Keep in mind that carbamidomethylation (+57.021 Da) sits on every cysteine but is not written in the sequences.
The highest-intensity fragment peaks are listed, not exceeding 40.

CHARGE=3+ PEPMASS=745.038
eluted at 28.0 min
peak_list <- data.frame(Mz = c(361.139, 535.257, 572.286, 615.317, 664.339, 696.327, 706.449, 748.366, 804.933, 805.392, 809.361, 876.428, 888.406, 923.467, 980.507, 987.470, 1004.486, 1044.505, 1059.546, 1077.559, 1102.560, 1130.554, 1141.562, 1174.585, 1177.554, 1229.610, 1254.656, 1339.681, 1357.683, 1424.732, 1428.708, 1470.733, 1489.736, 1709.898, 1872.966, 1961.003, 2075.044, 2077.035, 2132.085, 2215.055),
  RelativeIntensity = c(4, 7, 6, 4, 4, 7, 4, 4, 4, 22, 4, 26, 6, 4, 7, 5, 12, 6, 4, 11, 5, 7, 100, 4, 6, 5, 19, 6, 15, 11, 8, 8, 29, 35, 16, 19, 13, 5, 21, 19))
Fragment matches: 535.257 [y4]; 748.366 [y6 +NV]; 805.392 [y7 +G]; 876.428 [y8 +A]; 1004.486 [y9 +Q]; 1174.585 [y11 +AV]; 1424.732 [y13 +HI]; 804.933 [y15++ +AL]; 1709.898 [y16 +T]; 1872.966 [y17 +Y]; 980.507 [y18++ +S]; 2075.044 [y19 +D]; 2132.085 [y20 +G]; 361.139 [b4]; 809.361 [b8]; 1130.554 [b11 +HIA]; 1229.610 [b12 +V]; 615.317 [b12++]; 1357.683 [b13 +Q]; 1428.708 [b14 +A]; 987.470 [y9-NH3]; 1339.681 [b13-H2O]; 1102.560 [a11]
Best candidate: TGDSYTALHIAVQAGNVECVK 99%
PTMs: only the fixed ones; Calculated monoisotopic mass: 2232.0845 Da; Explained intensity: 49%; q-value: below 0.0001; Precursor neutral mass: 2232.092 Da; Order not shown by the fragments: A7-L8, H9-I10, N16-V17, E18-K21

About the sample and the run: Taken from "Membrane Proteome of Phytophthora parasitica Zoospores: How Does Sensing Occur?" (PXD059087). Sample: Phytophthora nicotianae. The protease here was trypsin. Run on timsTOF Pro.